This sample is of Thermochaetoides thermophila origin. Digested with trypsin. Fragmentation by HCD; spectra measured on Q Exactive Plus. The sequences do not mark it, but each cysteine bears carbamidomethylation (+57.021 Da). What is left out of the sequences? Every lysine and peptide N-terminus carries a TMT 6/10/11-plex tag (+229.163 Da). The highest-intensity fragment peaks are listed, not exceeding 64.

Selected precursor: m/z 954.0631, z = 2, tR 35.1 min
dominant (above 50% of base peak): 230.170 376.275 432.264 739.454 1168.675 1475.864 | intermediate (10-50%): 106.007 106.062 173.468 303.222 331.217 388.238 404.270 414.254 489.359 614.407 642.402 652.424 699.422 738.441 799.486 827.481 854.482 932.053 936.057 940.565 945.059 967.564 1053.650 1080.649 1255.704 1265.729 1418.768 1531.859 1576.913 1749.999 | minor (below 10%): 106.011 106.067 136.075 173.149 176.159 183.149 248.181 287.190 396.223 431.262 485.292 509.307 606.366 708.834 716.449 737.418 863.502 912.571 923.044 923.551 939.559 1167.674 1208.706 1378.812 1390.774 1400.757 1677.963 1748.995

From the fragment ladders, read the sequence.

The 2+ precursor ion, m/z 954.0631, has neutral mass 1906.112 Da.

y-ion series, C-terminus onward, starting at 19.018 (water plus a proton):
y1 376.275: +357.257 = K(+229.16)
y2 489.359: +113.084 = L/I
y3 652.424: +163.065 = Y
y4 739.454: +87.030 = S
y5 854.482: +115.028 = D
y6 967.564: +113.082 = L/I
y7 1080.649: +113.085 = L/I
y8 1208.706: +128.057 = Q
y9 1265.729: +57.023 = G
y10 1378.812: +113.083 = L/I
y11 1475.864: +97.052 = P
y12 1576.913: +101.049 = T
From the last y ion up to MH+: 330.21 = T with the terminal +229.16

b series, read from the N-terminus, starting from a proton (1.007):
b1 331.217: +330.210 = T with the terminal +229.16
b2 432.264: +101.047 = T
b4 642.402: +210.138 = a gap that may be L/I + P (this step gives no order)
b5 699.422: +57.020 = G
b6 827.481: +128.059 = Q
b7 940.565: +113.084 = L/I
b8 1053.650: +113.085 = L/I
b9 1168.675: +115.025 = D
b10 1255.704: +87.029 = S
b11 1418.768: +163.064 = Y
b12 1531.859: +113.091 = L/I
Difference between MH+ less water and the last b ion: 357.25 = K(+229.16)

Match: TTPIGQIIDSYLK, calculated mass 1906.118 Da. Caveat: nothing in these steps tells L from I.

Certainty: confident, 99%
Marked peaks: y4 at 739.454 | b2 at 432.264 | whole tag at 230.170 | y11 at 1475.864 | y1 at 376.275 | b9 at 1168.675 | y6 at 967.564 | y9 at 1265.729 | b1 at 331.217 | y5 at 854.482 | b6 at 827.481 | b7 at 940.565 | b4 at 642.402 | prec-H2O++ at 945.059 | y7 at 1080.649 | y2 at 489.359 | a2 at 404.270 | a4 at 614.407 | y3 at 652.424 | b5 at 699.422 | b8 at 1053.650 | b12 at 1531.859 | b11 at 1418.768 | b10 at 1255.704 | a6 at 799.486 | y11++ at 738.441 | b2-H2O at 414.254 | a1 at 303.222 | y12 at 1576.913 | a7 at 912.571 | int(PIGQ) at 396.223 | a11 at 1390.774 | y8 at 1208.706 | y10 at 1378.812 | immonium Y at 136.075 | int(PIGQI) at 509.307 | b11-H2O at 1400.757